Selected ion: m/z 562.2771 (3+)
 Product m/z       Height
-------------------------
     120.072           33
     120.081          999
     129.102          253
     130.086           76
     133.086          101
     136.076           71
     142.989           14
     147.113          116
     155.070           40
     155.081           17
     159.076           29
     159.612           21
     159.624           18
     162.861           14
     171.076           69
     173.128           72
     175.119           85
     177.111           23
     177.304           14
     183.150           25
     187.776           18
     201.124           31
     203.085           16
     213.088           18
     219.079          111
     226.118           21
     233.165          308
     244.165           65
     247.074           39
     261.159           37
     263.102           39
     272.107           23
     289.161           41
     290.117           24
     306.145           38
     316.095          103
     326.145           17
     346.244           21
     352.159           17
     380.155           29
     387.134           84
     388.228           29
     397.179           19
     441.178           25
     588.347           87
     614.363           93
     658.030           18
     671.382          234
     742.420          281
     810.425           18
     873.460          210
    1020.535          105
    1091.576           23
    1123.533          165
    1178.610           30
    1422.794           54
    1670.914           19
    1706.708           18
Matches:
- LFDMSAFMAGPGNAKK, probability 99%
Modifications: none
Precursor mass error: -1.1 ppm
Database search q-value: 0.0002
Protein match: Dystroglycan 1 (DAG1, Q14118)
Taxon: Homo sapiens
Order taken from the database: L1-F2, D3-M4, P11-N13, A14-K15
Fragment matches: F immonium = 120.081 | y1-H2O+ = 129.102 | y1-NH3+ = 130.086 | y1+ = 147.113 | int. GP = 155.081 | int. SA = 159.076 | int. MA = 203.085 | int. MS = 219.079 | int. AGP = 226.118 | a2+ = 233.165 | int. DM = 247.074 | b2+ = 261.159 | int. FD = 263.102 | int. MSA-H2O = 272.107 | int. MSA = 290.117 | int. SAF = 306.145 | int. GPGN = 326.145 | y3+ = 346.244 | y6+ = 614.363 | y7+ = 671.382 | y8+ = 742.420 | y9+ = 873.460 | y10+ = 1020.535 | y11+ = 1091.576 | y12+ = 1178.610

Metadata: The sample material stems from Homo sapiens. The sample: material: cerebrospinal fluid. The protein sample was treated with trypsin for digestion. Acquisition was done on Q Exactive. Where isotope peaks gave a fragment's charge, it was converted to its singly charged m/z.